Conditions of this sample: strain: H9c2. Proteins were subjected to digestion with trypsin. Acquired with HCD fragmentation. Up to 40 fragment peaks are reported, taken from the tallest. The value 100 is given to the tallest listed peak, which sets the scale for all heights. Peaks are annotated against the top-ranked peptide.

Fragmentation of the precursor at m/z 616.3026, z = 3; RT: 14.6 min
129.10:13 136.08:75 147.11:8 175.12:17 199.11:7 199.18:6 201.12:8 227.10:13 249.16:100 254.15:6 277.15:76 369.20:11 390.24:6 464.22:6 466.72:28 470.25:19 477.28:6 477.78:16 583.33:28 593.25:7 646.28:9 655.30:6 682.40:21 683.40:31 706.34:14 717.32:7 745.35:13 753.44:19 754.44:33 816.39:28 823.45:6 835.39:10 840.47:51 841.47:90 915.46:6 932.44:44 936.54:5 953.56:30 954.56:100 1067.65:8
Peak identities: 129.10 y1-H2O, 147.11 y1, 464.22 y4, 466.72 y8²⁺, 593.25 y5, 646.28 b6, 706.34 y6, 745.35 b7, 816.39 b8, 835.39 y7, 915.46 b9, 932.44 y8
Suggested sequence: VKGDMDVAVPEIEGEMK
Estimated probability: 99%
Other possibilities: none
Molecular formula: C78H131N19O28S2 | Cleavages seen: 9 of 16 | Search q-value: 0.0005 | Measured neutral mass: 1845.886 Da
Probable co-eluting peptide: YLLSAVLTGHR (2+), giving 175.12 y1, 277.15 b2, 369.20 y3, 390.24 b3, 470.25 y4, 583.33 y5, 682.40 y6, 753.44 y7, 840.47 y8, 953.56 y9